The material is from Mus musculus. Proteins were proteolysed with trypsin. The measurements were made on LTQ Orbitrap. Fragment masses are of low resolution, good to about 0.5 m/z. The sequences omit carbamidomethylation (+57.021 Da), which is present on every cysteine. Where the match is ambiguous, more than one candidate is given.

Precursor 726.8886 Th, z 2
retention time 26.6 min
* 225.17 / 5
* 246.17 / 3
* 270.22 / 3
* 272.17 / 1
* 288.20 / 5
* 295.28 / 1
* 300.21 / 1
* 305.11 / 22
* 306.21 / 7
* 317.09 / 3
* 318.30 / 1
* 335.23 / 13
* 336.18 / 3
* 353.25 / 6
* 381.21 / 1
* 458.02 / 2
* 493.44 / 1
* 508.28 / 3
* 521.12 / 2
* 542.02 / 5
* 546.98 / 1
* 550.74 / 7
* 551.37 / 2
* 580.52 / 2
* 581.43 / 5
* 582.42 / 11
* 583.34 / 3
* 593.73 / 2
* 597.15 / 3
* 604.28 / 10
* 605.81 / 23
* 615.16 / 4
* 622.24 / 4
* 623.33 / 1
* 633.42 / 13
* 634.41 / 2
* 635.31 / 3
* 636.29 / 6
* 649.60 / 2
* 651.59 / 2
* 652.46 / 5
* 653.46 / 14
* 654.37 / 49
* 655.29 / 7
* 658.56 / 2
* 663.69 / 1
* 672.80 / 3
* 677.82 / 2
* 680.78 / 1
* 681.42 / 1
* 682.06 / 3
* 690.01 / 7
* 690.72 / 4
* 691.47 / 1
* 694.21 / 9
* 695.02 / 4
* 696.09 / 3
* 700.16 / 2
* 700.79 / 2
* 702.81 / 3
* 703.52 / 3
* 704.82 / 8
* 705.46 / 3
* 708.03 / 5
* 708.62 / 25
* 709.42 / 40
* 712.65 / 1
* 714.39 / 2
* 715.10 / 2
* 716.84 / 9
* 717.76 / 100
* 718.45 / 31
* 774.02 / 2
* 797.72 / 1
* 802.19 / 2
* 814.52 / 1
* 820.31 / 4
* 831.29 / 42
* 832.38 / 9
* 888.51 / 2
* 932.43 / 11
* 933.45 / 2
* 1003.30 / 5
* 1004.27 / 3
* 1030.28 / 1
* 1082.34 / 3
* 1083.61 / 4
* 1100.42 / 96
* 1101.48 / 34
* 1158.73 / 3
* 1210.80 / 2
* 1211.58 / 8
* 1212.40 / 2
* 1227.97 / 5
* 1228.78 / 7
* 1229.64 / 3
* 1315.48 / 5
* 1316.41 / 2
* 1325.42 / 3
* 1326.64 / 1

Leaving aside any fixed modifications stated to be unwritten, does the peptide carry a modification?
Yes, list a heavy SILAC label on R13.

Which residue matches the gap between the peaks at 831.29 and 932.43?
The step is 101.14; threonine (T) has residue mass 101.05 and matches it.

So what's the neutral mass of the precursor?
1451.763 Da, the result of (m/z minus 1.00728) times 2.

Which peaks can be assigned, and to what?
y5+ = 633.42, y7+ = 831.29, y8+ = 932.43, y10+ = 1100.42, y10++ = 550.74, y12+ = 1315.48, b2+ = 225.17, b3+ = 353.25, b5+ = 521.12, b6+ = 622.24, b8+ = 820.31, y11-NH3+ = 1211.58, y11-H2O++ = 605.81, b3-H2O+ = 335.23, b6-H2O+ = 604.28, b8-H2O+ = 802.19, prec-H2O++ = 717.76, b6+ iso1 = 623.33, y5+ iso1 = 634.41, y7+ iso1 = 832.38, y8+ iso1 = 933.45, y10+ iso1 = 1101.48, y11-NH3+ iso1 = 1212.40, y12+ iso1 = 1316.41

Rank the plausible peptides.
#1 HSQPATPTPLQNR[Label:13C(6)] | firm, 99%